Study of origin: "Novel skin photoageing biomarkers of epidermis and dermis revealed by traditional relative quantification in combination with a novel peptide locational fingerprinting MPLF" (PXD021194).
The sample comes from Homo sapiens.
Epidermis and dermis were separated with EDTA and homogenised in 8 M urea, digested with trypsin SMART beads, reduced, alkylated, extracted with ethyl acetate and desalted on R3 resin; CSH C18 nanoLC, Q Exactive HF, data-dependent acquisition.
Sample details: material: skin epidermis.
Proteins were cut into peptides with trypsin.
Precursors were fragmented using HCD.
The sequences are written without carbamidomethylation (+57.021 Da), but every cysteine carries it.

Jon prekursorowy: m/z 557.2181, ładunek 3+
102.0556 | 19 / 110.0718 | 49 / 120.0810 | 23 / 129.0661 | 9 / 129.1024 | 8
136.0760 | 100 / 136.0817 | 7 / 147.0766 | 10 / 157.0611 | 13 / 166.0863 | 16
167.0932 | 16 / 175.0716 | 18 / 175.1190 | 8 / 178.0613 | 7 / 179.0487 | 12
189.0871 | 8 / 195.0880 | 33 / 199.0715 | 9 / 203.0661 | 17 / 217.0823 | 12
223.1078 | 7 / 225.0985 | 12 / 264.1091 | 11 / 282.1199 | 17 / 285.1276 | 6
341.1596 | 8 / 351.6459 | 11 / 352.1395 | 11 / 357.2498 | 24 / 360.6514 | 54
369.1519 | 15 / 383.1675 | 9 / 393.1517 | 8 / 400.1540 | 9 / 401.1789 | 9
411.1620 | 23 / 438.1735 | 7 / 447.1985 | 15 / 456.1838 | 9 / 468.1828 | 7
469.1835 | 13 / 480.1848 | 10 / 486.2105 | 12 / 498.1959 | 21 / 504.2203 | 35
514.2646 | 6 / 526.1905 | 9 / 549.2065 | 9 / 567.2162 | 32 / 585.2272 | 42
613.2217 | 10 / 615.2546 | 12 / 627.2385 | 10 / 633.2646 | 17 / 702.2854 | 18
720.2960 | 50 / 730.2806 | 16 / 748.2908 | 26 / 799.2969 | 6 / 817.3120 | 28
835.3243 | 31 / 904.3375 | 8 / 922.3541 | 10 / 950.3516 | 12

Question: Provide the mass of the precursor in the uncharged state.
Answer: Subtract 1.00728 from the m/z and multiply the result by 3: 1668.632 Da.

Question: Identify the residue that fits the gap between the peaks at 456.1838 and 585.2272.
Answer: The gap comes to 129.0434. The residue that fits is glutamate (E), residue mass 129.0426.

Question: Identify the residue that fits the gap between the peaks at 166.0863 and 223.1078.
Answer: They sit 57.0215 apart, and that matches glycine (G) (residue mass 57.0215).

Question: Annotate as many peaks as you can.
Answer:
166.0863 → y1 +F
223.1078 → y2 +G
447.1985 → y4 +HS
504.2203 → y5 +G
633.2646 → y6 +E
720.2960 → y7 +S
360.6514 → y7^2+
922.3541 → y9 +SD
175.0716 → b2 +SS
369.1519 → b4 +GH
456.1838 → b5 +S
585.2272 → b6 +E
748.2908 → b7 +Y
835.3243 → b8 +S
950.3516 → b9 +D
486.2105 → y5-H2O
615.2546 → y6-H2O
702.2854 → y7-H2O
351.6459 → y7-H2O^2+
904.3375 → y9-H2O
157.0611 → b2-H2O
438.1735 → b5-H2O
567.2162 → b6-H2O
730.2806 → b7-H2O
817.3120 → b8-H2O
147.0766 → a2
341.1596 → a4
167.0932 → int(GH-CO)
189.0871 → int(SE-CO)
195.0880 → int(GH)
199.0715 → int(SE-H2O)
203.0661 → int(SD)
217.0823 → int(SE)
225.0985 → int(HS)
264.1091 → int(SGH-H2O)
282.1199 → int(SGH)
411.1620 → int(GHSE)
102.0556 → Imm-E
110.0718 → Imm-H
120.0810 → Imm-F
136.0760 → Imm-Y

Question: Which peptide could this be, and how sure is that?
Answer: SSGHSEYSDSEGHSGF (confidence 99%)

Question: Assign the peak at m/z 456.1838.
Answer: The ion at m/z 456.1838 is b5, corresponding to the first 5 residues (SSGHS), charge 1+.

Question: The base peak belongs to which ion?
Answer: m/z 136.0760 represents Imm-Y, namely the immonium ion of tyrosine.